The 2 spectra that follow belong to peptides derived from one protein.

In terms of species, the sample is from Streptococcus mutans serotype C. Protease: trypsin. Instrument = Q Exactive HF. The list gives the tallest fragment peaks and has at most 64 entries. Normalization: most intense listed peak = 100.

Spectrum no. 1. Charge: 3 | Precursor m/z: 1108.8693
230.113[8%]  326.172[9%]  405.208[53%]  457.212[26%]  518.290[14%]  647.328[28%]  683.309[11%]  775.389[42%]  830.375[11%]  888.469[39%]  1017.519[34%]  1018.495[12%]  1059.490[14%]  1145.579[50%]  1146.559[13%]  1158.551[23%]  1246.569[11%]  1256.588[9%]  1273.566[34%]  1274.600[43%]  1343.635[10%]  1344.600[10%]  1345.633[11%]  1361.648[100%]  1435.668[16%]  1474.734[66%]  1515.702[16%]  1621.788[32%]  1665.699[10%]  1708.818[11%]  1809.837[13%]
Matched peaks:
m/z 405.208: y3 +TER
m/z 518.290: y4 +I
m/z 647.328: y5 +E
m/z 775.389: y6 +Q
m/z 888.469: y7 +I
m/z 1017.519: y8 +E
m/z 1145.579: y9 +Q
m/z 1274.600: y10 +E
m/z 1361.648: y11 +S
m/z 1474.734: y12 +L
m/z 1621.788: y13 +F
m/z 1708.818: y14 +S
m/z 457.212: b4
m/z 683.309: b6 +PE
m/z 830.375: b7 +F
m/z 1059.490: b9 +TQ
m/z 1158.551: b10 +V
m/z 1273.566: b11 +D
m/z 1515.702: b13 +LE
m/z 1256.588: y10-H2O
m/z 1343.635: y11-H2O
m/z 230.113: TQ internal
Ranking:
1. GDRQPEFTQVDLETSFLSEQEIQEITER	99%

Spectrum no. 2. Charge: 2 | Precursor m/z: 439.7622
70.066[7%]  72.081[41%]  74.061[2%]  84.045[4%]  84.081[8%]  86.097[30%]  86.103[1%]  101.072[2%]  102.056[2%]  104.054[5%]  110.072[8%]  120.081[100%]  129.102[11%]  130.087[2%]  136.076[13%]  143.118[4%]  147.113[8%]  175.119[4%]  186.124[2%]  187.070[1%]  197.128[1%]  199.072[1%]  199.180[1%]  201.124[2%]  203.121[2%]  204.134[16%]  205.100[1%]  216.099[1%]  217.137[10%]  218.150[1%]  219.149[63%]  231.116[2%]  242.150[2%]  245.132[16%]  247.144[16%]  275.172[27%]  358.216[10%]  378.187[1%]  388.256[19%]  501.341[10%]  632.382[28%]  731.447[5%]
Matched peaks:
m/z 147.113: y1 +K
m/z 204.134: y2 +G
m/z 275.172: y3 +A
m/z 388.256: y4 +L
m/z 501.341: y5 +L
m/z 632.382: y6 +M
m/z 731.447: y7 +V
m/z 247.144: b2 +FV
m/z 378.187: b3 +M
m/z 129.102: y1-H2O
m/z 130.087: y1-NH3
m/z 186.124: y2-H2O
m/z 219.149: a2
m/z 203.121: VM-CO internal
m/z 217.137: ML-CO internal
m/z 231.116: VM internal
m/z 242.150: LAG internal
m/z 245.132: ML internal
m/z 358.216: MLL internal
m/z 72.081: imm. V
m/z 84.081: imm. K-NH3
m/z 86.097: imm. L/I
m/z 104.054: imm. M
m/z 120.081: imm. F
Ranking:
1. FVMLLAGK	99%

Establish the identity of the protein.
Aspartate--tRNA ligase 2 (aspS2, Q8DRV9).

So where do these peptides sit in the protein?
GDRQPEFTQVDLETSFLSEQEIQEITER (226-253), FVMLLAGK (533-540).

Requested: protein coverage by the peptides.
That is 36 of 589 residues, so 6%.